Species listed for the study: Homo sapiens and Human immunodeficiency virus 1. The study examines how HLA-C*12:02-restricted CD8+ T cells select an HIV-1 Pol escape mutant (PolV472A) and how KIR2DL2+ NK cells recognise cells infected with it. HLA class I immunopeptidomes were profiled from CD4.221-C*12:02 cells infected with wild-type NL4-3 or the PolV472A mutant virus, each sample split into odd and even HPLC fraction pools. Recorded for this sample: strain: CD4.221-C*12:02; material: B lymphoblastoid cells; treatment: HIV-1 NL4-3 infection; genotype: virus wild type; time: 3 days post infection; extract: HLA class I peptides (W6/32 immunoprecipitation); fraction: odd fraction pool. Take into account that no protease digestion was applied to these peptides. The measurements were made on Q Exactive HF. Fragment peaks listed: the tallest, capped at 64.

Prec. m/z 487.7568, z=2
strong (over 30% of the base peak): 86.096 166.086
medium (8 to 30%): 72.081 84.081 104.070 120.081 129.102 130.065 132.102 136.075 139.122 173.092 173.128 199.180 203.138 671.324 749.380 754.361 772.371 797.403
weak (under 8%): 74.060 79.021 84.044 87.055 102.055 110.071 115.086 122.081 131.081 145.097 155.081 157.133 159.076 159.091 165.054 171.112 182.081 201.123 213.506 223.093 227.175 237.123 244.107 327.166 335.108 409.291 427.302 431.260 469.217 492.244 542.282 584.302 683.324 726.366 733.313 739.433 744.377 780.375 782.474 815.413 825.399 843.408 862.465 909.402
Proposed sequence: AARGWETAI
Probability correct: 95%
Chemical formula: C43H67N13O13 | Calculated monoisotopic mass: 973.4981 Da | Explained intensity: 39% | Backbone bonds with an ion: 4 of 8 | Measured neutral mass: 973.499 Da | Residues the ladder does not order: A1-W5
Fragment annotation: 74.060 T immonium, 84.044 E-H2O immonium, 86.096 L/I immonium, 102.055 E immonium, 115.086 a2, 132.102 y1, 159.091 W immonium, 203.138 y2, 542.282 b5, 671.324 b6, 744.377 a7, 754.361 b7-H2O, 772.371 b7, 815.413 a8, 825.399 b8-H2O, 843.408 b8